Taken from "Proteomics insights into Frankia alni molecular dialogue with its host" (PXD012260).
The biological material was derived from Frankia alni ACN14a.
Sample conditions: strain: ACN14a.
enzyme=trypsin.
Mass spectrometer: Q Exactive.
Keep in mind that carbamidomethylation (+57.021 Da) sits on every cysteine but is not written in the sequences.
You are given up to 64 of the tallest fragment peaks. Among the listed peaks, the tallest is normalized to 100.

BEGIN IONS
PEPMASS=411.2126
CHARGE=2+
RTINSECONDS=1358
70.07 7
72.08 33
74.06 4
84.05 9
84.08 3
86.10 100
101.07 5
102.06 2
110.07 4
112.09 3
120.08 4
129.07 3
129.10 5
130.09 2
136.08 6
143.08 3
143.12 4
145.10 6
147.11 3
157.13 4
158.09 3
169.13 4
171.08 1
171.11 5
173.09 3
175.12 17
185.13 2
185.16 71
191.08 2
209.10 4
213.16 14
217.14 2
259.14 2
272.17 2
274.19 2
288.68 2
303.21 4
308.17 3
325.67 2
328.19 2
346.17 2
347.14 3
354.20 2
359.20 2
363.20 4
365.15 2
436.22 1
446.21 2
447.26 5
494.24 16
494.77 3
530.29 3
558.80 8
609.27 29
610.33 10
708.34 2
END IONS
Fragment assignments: 175.12 y1 +R, 363.20 y3 +ST, 494.24 y4 +M, 609.27 y5 +D, 708.34 y6 +V, 213.16 b2 +LV, 328.19 b3 +D, 158.09 y1-17, 259.14 y2-17, 346.17 y3-17, 185.16 a2, 72.08 immonium V, 74.06 immonium T, 86.10 immonium L/I, 112.09 immonium R-17
Sequence: LVDMSTR
Certainty: 99%
Lower-ranked matches: nothing close
Molecular formula: C33H60N10O12S
Precursor mass error: -0.8 ppm
Bonds covered: 5 of 6
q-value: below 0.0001
Taxon: Frankia alni